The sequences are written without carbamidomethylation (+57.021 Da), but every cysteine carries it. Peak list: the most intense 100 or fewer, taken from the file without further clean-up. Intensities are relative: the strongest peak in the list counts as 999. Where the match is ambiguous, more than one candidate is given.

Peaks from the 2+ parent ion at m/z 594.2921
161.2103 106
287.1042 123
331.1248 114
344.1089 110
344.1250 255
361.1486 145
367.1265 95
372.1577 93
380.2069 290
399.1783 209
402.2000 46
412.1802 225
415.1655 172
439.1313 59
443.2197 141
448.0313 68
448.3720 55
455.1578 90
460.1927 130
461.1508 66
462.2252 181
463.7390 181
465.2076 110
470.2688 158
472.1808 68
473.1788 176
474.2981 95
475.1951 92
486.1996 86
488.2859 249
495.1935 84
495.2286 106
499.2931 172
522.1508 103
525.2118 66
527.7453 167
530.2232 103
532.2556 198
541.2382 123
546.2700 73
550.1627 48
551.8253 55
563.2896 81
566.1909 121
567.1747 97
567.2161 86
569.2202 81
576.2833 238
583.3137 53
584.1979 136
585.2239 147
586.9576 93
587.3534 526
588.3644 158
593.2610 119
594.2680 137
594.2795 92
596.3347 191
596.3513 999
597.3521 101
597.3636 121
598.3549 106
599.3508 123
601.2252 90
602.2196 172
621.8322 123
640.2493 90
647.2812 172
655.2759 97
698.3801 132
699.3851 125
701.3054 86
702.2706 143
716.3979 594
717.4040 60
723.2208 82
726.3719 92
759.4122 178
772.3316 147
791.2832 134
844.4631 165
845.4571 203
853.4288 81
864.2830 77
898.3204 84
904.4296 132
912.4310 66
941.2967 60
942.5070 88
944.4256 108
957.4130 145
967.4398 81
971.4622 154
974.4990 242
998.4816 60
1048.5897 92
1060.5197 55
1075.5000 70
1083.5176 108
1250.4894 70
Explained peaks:
344.1250,b4
455.1578,b5-NH3
470.2688,y4-H2O
472.1808,b5
488.2859,y4
584.1979,b6-NH3
587.3534,y5
601.2252,b6
698.3801,y6-H2O
716.3979,y6
717.4040,y6 13C
844.4631,y7
Assignment: DGGNQEVEIAR
Match confidence: fairly high
Modified residues: none
Elemental formula: C47H78N16O20
Calculated mass: 1186.5578 Da
Precursor mass error: +9.9 ppm
Intensity explained: 18%
Bond coverage: 4 of 10
Taxon: Homo sapiens
Measured neutral mass: 1186.570 Da

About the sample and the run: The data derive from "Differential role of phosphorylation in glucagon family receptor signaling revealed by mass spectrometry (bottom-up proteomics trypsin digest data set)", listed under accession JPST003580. The sample was sourced from Homo sapiens. The study asks which C-terminal tail residues of glucagon-family class B1 GPCRs (GCGR, GIPR, GLP-1R) become phosphorylated after agonist stimulation. In this bottom-up dataset, HEK293-derived cells transiently expressing FLAG-tagged GCGR or GIPR were stimulated for 10 min with 1 µM native peptide agonist or DMSO vehicle. In a further GCGR experiment, cells were treated with a biotinylated agonist or antagonist and the receptor was enriched on streptavidin. Receptors were immunoprecipitated or enriched and digested with trypsin for phosphopeptide quantification. Conditions of this sample: strain: FreeStyle 293-F; material: cells; treatment: biotinylated GCGR antagonist; dose: 1 µM; time: 10 min. The enzyme used for digestion was trypsin.